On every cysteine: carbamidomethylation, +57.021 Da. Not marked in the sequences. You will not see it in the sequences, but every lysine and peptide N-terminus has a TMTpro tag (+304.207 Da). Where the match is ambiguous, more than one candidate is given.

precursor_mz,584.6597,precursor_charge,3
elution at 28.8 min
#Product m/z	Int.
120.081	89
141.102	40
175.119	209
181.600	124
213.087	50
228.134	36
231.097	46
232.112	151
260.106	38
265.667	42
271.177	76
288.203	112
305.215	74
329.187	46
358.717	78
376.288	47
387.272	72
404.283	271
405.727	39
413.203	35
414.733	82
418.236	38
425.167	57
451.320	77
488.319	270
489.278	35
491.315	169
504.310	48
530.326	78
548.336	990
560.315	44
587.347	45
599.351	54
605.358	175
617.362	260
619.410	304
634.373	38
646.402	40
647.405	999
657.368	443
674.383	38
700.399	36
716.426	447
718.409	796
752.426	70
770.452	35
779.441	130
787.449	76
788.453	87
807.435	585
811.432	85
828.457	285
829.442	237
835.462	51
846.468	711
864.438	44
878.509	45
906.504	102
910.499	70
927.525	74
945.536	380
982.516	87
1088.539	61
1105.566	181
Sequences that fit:
1. VSGVCVQTETVLR: 99%
Monoisotopic mass: 1750.9572 Da; Explained intensity: 75%; Backbone bonds with an ion: 12 of 12; Peptide ends: one end was not made by the enzyme
Peak assignments: {"b4": 647.405, "b3": 548.336, "y6": 718.409, "y7": 846.468, "b5": 807.435, "y8": 945.536, "a4": 619.410, "y7-H2O": 828.457, "b1": 404.283, "y4": 488.319, "y5": 617.362, "y7-NH3": 829.442, "y1": 175.119, "y9": 1105.566, "b2": 491.315, "internal-VC-CO": 232.112, "a5": 779.441, "y2": 288.203, "b6": 906.504, "y7-H2O 2+": 414.733, "b3-H2O": 530.326, "y2-NH3": 271.177, "y8-H2O": 927.525, "cleaved tag": 305.215, "y3": 387.272, "y9-NH3": 1088.539, "y5-H2O": 599.351, "internal-TE-H2O": 213.087, "a1": 376.288, "internal-TE": 231.097, "a6": 878.509, "internal-VC": 260.106, "y6-H2O": 700.399, "internal-VQ": 228.134}

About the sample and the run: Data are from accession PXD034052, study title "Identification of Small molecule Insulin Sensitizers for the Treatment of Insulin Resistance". Sample from Mus musculus. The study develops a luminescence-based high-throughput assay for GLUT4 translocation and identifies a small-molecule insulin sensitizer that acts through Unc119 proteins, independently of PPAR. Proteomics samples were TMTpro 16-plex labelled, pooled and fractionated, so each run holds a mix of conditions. enzyme=trypsin. Instrument: Orbitrap Eclipse, HCD.